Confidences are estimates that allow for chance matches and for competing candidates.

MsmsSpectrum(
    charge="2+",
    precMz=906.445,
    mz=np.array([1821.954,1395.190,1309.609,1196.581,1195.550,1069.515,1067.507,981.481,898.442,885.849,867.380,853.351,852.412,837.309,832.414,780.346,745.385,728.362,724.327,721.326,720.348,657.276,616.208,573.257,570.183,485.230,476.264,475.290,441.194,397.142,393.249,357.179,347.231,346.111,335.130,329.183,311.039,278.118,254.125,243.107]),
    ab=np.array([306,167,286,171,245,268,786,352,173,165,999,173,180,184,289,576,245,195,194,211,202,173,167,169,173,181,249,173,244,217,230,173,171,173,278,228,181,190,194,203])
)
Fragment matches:
867.380 y8
1067.507 y10
780.346 y7
832.414 b7
1309.609 y12
476.264 y4
1195.550 y11
745.385 b6
728.362 b6-NH3
485.230 int(LENQ)
347.231 y3
Candidate peptides:
1. FLLENQSLSGSC(cam)ESLK (prob. 0.99)
Formula: C77H126N20O28S
Theoretical neutral mass: 1810.8771 Da
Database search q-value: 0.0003
Neutral mass: 1810.875 Da
Order not shown by the fragments: F1-E4, G10-C12, S14-K16

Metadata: The analysed material came from Mus musculus. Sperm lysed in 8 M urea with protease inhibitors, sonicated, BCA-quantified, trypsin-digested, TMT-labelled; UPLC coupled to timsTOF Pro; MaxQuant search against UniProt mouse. Sample conditions: material: sperm from caudal epididymis; time: 8 weeks old; multiplexed genotypes: Tmem232 knockout and wild type. enzyme=trypsin. The instrument in this experiment was timsTOF Pro. The software merged each recognised isotope cluster into one peak at charge 1.